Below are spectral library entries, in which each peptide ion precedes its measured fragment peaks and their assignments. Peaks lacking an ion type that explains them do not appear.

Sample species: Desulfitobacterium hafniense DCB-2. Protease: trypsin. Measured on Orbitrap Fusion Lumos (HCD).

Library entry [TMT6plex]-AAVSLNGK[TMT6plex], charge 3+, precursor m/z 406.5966
730.4367 2 y(5)-NH3; 671.4360 3 b(5);
660.4311 1 y(4); 653.4250 3 b(5)-H2O;
643.4420 2 a(5); 643.4039 5 y(4)-NH3;
558.3510 68 b(4); 547.3461 42 y(3);
540.3404 49 b(4)-H2O; 530.3555 13 a(4);
530.3193 38 y(3)-NH3; 471.3181 79 b(3);
443.3228 21 a(3); 433.3020 54 y(2);
376.2799 32 y(1); 372.2487 100 b(2);
344.2534 20 a(2); 301.2104 37 b(1);
273.2151 11 a(1); 230.1724 47 cleaved tag;
228.1365 2 internal LN; 201.1253 1 internal SL;
183.1145 1 internal SL-H2O; 173.1301 14 internal SL-CO
Certainty: high

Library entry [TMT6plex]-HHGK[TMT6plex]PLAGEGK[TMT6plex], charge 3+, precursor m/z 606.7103
1314.8279 5 y(9); 918.5809 3 b(4);
900.5433 63 y(7); 883.5362 3 y(7)-H2O M+1;
882.5349 3 y(7)-H2O; 803.4886 7 y(6);
726.9483 34 y(10)(2+) M+1; 726.4468 33 y(10)(2+);
693.4119 3 b(9)(2+); 690.4050 27 y(5);
658.4189 24 y(9)(2+) M+1; 657.9178 23 y(9)(2+);
629.9069 6 y(8)(2+) M+1; 629.4022 4 y(8)(2+);
619.3674 24 y(4); 600.3808 5 b(7)(2+);
564.8609 6 b(6)(2+); 562.3474 5 y(3);
561.3147 5 b(3); 552.3504 10 internal HGK[TMT6plex];
504.2932 17 b(2); 484.6333 5 y(10)(3+);
476.2977 6 a(2); 459.7920 20 b(4)(2+);
433.3020 20 y(2); 415.2915 7 y(2)-H2O;
376.2797 7 y(1); 367.2328 38 b(1);
339.2374 15 a(1); 230.1720 100 cleaved tag;
110.0722 9 imm(H)
Certainty: high

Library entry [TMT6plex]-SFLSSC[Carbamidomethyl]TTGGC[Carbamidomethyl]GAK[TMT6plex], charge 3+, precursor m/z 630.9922
994.4955 5 b(7)-H2O; 911.4574 7 b(6);
883.4628 14 a(6); 879.4640 8 y(7);
778.4152 22 y(6); 751.4258 19 b(5);
733.4154 16 b(5)-H2O; 723.4310 6 a(5);
721.3937 13 y(5); 664.3926 33 b(4);
646.3824 17 b(4)-H2O; 636.3972 6 a(4);
577.3605 42 b(3); 549.3654 9 a(3);
504.3393 52 y(3); 464.2752 38 b(2);
447.3176 18 y(2); 436.2802 10 a(2);
430.2907 10 y(2)-NH3; 376.2795 48 y(1);
317.2052 12 b(1); 230.1721 100 cleaved tag;
133.0442 23 imm(C(cam))
Certainty: high

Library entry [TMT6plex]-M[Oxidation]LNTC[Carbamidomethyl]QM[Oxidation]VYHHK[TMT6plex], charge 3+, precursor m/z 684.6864
995.5717 10 y(6)-CH4SO; 993.4800 9 b(6);
929.4787 13 b(6)-CH4SO; 865.4154 8 b(5);
813.4669 14 y(4); 801.4205 11 b(5)-CH4SO;
705.3856 7 b(4); 650.3995 18 y(3);
540.3400 9 b(3)-CH4SO; 513.3408 53 y(2);
407.2345 7 y(4)(2+); 376.2799 53 y(1);
325.7041 11 y(3)(2+); 257.1732 11 y(2)(2+);
230.1725 53 cleaved tag; 136.0770 22 imm(Y);
133.0441 4 imm(C(cam)); 110.0723 100 imm(H)
Certainty: high

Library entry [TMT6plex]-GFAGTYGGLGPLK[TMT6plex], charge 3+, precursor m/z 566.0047
1110.5884 5 b(10); 1053.5668 5 b(9);
1025.5714 8 a(9); 940.4813 72 b(8);
922.4711 3 b(8)-H2O; 912.4863 12 a(8);
883.4593 28 b(7); 870.5696 5 y(7);
826.4375 13 b(6); 813.5474 2 y(6);
808.4270 3 b(6)-H2O; 798.4424 9 a(6);
756.5261 2 y(5); 663.3730 59 b(5);
645.3623 26 b(5)-H2O; 643.4404 62 y(4);
635.3777 21 a(5); 586.4184 53 y(3);
562.3245 27 b(4); 560.3348 2 p-NH3(3+);
505.3024 18 b(3); 489.3648 56 y(2);
477.3071 5 a(3); 434.2646 17 b(2);
406.2693 9 a(2); 376.2797 100 y(1);
359.2530 2 y(1)-NH3; 322.2242 2 y(4)(2+);
293.7129 20 y(3)(2+); 287.1945 7 b(1);
278.1162 5 internal YGG; 268.1682 2 internal LGP;
230.1724 64 cleaved tag; 228.1365 2 internal GGL;
221.0942 5 internal YG; 211.1461 3 internal PL;
193.0990 2 internal YG-CO; 183.1509 12 internal PL-CO;
171.1144 2 internal GL; 155.0830 12 internal GP;
143.1193 4 internal GL-CO; 136.0770 50 imm(Y)
Certainty: high